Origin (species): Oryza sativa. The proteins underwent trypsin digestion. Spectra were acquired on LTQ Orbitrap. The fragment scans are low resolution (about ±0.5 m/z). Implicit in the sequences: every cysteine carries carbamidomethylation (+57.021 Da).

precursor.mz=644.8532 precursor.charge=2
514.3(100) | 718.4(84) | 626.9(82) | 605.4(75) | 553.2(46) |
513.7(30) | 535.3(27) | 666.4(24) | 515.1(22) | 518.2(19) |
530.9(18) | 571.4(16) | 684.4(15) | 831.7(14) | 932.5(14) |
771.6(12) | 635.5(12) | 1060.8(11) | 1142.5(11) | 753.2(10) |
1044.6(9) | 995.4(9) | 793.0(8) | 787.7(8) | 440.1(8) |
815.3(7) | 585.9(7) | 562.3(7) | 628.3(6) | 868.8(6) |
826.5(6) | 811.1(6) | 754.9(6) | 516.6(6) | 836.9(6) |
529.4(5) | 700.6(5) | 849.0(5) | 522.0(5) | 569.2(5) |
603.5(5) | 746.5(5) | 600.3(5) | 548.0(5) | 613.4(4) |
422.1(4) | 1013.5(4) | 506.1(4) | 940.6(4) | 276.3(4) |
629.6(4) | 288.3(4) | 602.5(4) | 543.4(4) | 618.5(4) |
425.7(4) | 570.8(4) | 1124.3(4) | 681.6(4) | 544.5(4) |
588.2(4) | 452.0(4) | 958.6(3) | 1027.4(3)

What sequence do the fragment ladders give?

Precursor: m/z 644.8532; charge: 2+; neutral mass: 1287.692 Da.

y series read C-terminus first; origin at water plus a proton (19.018):
y2 276.3: +257.3 = possibly A + W, or C(+57.02) + P, or E + K/Q, or R + T
y4 518.2: +241.9 = possibly E + L/I, or K/Q + N
y5 605.4: +87.2 = S
y6 718.4: +113.0 = L/I
y7 831.7: +113.3 = L/I
y8 932.5: +100.8 = T
y9 1060.8: +128.3 = K/Q
Intact peptide (MH+) less the final y ion: 227.9 = possibly D + L/I, or E + V, or M + P, or N + N

From the N-terminus, the b series, with one proton (1.007) as its origin:
b? 571.4: +570.4 = unidentified residues
b? 684.4: +113.0 = L/I
b? 771.6: +87.2 = S
b? 1013.5: +241.9 = possibly E + L/I, or K/Q + N
b? 1142.5: +129.0 = E
Step from the last b ion to MH+ less water: 128.2 = K/Q

The steps fix (227.9 Da)(K/Q)TLLS(241.9 Da)E(K/Q), where a mass stands for residues that they leave open. Read L as L or I.

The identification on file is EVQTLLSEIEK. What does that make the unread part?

EV accounts for the 227.9 gap (calc. 228.111).
EI accounts for the 241.9 gap (calc. 242.127).
Total: 1287.692 Da calculated, 1287.692 Da from the precursor.

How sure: almost certain
Annotated peaks:
mz,ion
276.3,y2 +EK
518.2,y4 +EI
605.4,y5 +S
718.4,y6 +L
831.7,y7 +L
932.5,y8 +T
1060.8,y9 +Q
530.9,y9++
571.4,b5
684.4,b6 +L
771.6,b7 +S
1013.5,b9 +EI
1142.5,b10 +E
440.1,b4-H2O
553.2,b5-H2O
666.4,b6-H2O
995.4,b9-H2O
543.4,a5